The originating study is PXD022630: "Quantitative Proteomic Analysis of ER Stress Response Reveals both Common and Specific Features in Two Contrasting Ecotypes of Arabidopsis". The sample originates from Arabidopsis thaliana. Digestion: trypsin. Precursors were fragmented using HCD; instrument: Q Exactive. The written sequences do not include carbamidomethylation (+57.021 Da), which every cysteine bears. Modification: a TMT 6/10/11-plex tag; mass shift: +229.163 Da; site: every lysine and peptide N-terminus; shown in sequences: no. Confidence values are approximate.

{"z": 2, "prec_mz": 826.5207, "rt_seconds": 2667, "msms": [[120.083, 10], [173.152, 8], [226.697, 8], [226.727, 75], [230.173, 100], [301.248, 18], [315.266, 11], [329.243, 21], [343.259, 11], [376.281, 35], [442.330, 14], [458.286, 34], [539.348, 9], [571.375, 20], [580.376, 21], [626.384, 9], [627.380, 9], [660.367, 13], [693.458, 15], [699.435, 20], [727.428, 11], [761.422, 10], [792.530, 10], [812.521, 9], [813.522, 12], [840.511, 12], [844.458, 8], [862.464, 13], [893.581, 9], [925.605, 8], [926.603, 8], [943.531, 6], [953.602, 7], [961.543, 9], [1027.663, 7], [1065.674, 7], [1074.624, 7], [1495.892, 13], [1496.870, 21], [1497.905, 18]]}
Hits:
  VLEQLLTSYK - very strong, 99%
Chemical formula: C71[13C]8H132N14[15N]2O21
Mass error: +18.5 ppm
Backbone bonds with an ion: 9 of 9
Protein: Aldehyde dehydrogenase family 7 member B4 (ALDH7B4, Q9SYG7)
Protein positions: 316-325
Measured neutral mass: 1651.027 Da
Order not fixed by the main ion series: none
Fragment ions:
cleaved tag 230.173
a1 301.248
b1 329.243
y1 376.281
b2 442.330
y2 539.348
b3 571.375
y3 626.384
b4 699.435
y4 727.428
b5 812.521
y5 840.511
b6 925.605
b6+i 926.603
y6 953.602
Probably mixed in: IDMATTVLGFK (2+, m/z 827.50): b2 458.286, y3 580.376, b4 660.367, y4 693.458, b5 761.422, y5 792.530, b6 862.464, y6 893.581, b7 961.543, y8 1065.674, b8 1074.624